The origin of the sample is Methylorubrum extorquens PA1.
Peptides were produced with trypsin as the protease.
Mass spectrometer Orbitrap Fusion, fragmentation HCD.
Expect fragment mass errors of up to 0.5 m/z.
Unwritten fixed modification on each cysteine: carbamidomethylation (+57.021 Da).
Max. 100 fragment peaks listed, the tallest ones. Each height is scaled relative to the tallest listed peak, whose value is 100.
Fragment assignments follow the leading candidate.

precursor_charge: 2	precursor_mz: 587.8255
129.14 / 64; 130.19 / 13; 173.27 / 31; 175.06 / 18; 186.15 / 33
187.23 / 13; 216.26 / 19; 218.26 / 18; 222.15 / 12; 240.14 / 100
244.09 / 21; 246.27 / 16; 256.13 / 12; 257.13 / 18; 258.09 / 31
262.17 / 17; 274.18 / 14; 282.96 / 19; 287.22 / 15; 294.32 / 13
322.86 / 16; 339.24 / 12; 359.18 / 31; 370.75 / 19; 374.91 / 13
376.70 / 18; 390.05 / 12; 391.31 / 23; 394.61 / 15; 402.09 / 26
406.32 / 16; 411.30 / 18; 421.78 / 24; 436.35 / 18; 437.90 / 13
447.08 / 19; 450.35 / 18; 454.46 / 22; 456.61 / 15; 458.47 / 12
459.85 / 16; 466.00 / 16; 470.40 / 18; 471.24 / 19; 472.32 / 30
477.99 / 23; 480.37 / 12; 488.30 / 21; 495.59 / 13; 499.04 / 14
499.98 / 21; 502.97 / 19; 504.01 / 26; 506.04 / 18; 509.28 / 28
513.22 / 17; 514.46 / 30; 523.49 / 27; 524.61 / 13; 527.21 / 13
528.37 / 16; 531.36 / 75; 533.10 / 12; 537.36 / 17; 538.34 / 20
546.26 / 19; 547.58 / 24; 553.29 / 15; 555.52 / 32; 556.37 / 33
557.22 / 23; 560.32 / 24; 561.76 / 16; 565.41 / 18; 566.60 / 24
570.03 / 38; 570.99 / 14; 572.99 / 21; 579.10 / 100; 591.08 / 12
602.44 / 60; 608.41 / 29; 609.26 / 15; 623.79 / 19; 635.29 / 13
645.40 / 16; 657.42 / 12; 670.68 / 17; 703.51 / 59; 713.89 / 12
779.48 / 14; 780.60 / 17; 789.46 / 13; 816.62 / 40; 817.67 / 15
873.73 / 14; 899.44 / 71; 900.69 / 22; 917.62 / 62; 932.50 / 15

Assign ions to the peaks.
240.14 -> b2-18, 258.09 -> b2, 359.18 -> b3, 472.32 -> b4, 531.36 -> y5, 556.37 -> b5-17, 579.10 -> precursor-18(2+), 602.44 -> y6, 703.51 -> y7, 816.62 -> y8, 817.67 -> y8 13C, 917.62 -> y9

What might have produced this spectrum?
EKTLTAPTTGR (prob. 0.99)

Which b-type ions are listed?
b2, b3 and b4.

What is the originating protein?
WD40 repeat domain-containing protein (KEC54_13135, A0AAX3WLX4), residues 127 to 137 (not unique: other genes encoding it, 1).

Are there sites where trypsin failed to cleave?
1, on the C-terminal side of K2.